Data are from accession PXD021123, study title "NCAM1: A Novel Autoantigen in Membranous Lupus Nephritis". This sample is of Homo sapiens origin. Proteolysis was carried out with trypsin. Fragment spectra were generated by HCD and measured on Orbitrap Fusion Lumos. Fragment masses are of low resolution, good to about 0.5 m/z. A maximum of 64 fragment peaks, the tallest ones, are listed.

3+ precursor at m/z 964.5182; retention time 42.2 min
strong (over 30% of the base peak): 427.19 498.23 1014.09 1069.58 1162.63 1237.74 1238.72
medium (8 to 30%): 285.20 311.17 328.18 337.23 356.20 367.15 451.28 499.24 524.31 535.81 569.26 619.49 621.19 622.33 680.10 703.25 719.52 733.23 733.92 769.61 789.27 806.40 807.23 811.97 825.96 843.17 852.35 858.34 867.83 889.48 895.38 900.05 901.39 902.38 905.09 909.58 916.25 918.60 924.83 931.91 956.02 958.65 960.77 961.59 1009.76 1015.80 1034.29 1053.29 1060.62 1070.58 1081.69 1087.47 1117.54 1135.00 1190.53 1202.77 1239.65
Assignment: AAAAAAAAPAEPPEPLSPAPAPAPAPPGPLPR
Estimated probability: 0.90
Mods: none | Chemical formula: C132H207N35O38 | Matched intensity: 35% | Protein: SH3 and multiple ankyrin repeat domains protein 3 (SHANK3, Q9BYB0) | Position in protein: 6-37 | Protein's organism: Homo sapiens
Marked peaks:
| m/z | ion |
|---|---|
| 285.20 | b4 |
| 328.18 | a5 |
| 356.20 | b5 |
| 367.15 | y7(2+) or y3-18 |
| 427.19 | b6 |
| 451.28 | y9(2+) |
| 498.23 | b7 |
| 499.24 | b7 13C |
| 569.26 | b8 |
| 619.49 | y13(2+) |
| 901.39 | y9 |
| 958.65 | precursor-18(3+) |
| 1060.62 | b13 |
| 1069.58 | y11 |
| 1070.58 | y11 13C |
| 1237.74 | y13 |
| 1238.72 | y13 13C |